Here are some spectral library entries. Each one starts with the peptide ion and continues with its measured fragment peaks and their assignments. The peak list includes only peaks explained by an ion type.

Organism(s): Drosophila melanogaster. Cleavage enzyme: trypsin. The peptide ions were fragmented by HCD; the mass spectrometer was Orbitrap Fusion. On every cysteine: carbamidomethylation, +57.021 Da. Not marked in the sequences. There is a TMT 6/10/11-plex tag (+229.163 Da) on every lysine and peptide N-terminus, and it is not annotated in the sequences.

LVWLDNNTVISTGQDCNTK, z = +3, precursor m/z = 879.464
230.170 ... 1.000 <tag ion>
376.275 ... 0.731 <y(1)>
628.403 ... 0.416 <b(3)>
857.518 ... 0.392 <b(5) M+1>
442.322 ... 0.376 <b(2)>
856.512 ... 0.375 <b(5)>
1051.500 ... 0.278 <y(7)>
751.396 ... 0.270 <y(4)>
477.323 ... 0.249 <y(2)>
866.422 ... 0.209 <y(5)>
741.487 ... 0.206 <b(4)>
591.364 ... 0.203 <y(3)>
343.254 ... 0.160 <b(1)>
133.043 ... 0.133 <Imm-C(cam)>
Match probability: 99%

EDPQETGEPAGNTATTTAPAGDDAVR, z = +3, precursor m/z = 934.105
800.389 ... 1.000 <y(8)>
1115.504 ... 0.848 <b(8)>
474.239 ... 0.647 <b(2)>
871.427 ... 0.290 <y(9)>
345.224 ... 0.279 <y(3)>
1174.567 ... 0.273 <y(12)>
828.393 ... 0.270 <b(5)>
1087.511 ... 0.256 <a(8)>
175.119 ... 0.247 <y(1)>
972.474 ... 0.237 <y(10)>
460.251 ... 0.210 <y(4)>
1073.520 ... 0.207 <y(11)>
699.350 ... 0.192 <b(4)>
340.161 ... 0.172 <internal PAGN>
986.462 ... 0.169 <b(7)>
929.441 ... 0.165 <b(6)>
1245.606 ... 0.152 <y(13)>
169.097 ... 0.151 <internal PA>
141.102 ... 0.127 <internal PA-CO>
1283.593 ... 0.125 <b(10)>
230.169 ... 0.094 <tag ion>
226.118 ... 0.094 <internal PQ>
341.145 ... 0.093 <internal DPQ>
1340.613 ... 0.083 <b(11)>
632.297 ... 0.076 <y(6)>
441.209 ... 0.073 <internal PAGNT>
703.336 ... 0.069 <y(7)>
783.362 ... 0.068 <y(8)-NH3>
216.098 ... 0.066 <internal NT>
1346.651 ... 0.065 <y(14)>
173.092 ... 0.064 <internal TA>
359.213 ... 0.059 <b(1)>
456.172 ... 0.053 <internal PAGDD>
400.698 ... 0.053 <y(8)++>
1685.793 ... 0.044 <y(18)>
1097.492 ... 0.043 <b(8)-H2O>
243.108 ... 0.042 <internal AGN>
1517.716 ... 0.042 <y(16)>
527.209 ... 0.039 <internal PAGDDA>
198.087 ... 0.039 <internal NT-H2O>
172.072 ... 0.038 <internal GN>
Match probability: 99%

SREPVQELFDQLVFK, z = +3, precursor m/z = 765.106
523.344 ... 1.000 <y(2)>
376.275 ... 0.772 <y(1)>
716.378 ... 0.713 <b(10)++ M+1>
715.877 ... 0.645 <b(10)++>
622.413 ... 0.591 <y(3)>
120.081 ... 0.571 <Imm-F>
230.170 ... 0.553 <tag ion>
528.287 ... 0.541 <b(7)++>
584.830 ... 0.343 <b(8)++>
735.496 ... 0.233 <y(4)>
463.766 ... 0.203 <b(6)++>
244.092 ... 0.183 <internal DQ>
1055.570 ... 0.164 <b(7)>
1430.747 ... 0.149 <b(10)>
779.906 ... 0.139 <b(11)++>
658.364 ... 0.113 <b(9)++>
863.560 ... 0.112 <y(5)>
1027.575 ... 0.108 <a(7)>
1038.543 ... 0.104 <b(7)-NH3>
979.585 ... 0.100 <y(6) M+1>
1168.655 ... 0.099 <b(8)>
836.447 ... 0.092 <b(12)++>
781.438 ... 0.091 <b(5)-NH3>
978.581 ... 0.090 <y(6)>
258.108 ... 0.087 <internal QE>
846.530 ... 0.085 <y(5)-NH3>
391.161 ... 0.079 <internal FDQ>
473.304 ... 0.077 <b(2)>
926.528 ... 0.072 <b(6)>
909.499 ... 0.064 <b(6)-NH3>
602.347 ... 0.063 <b(3)>
263.103 ... 0.062 <internal FD>
227.102 ... 0.058 <internal EP>
Match probability: 99%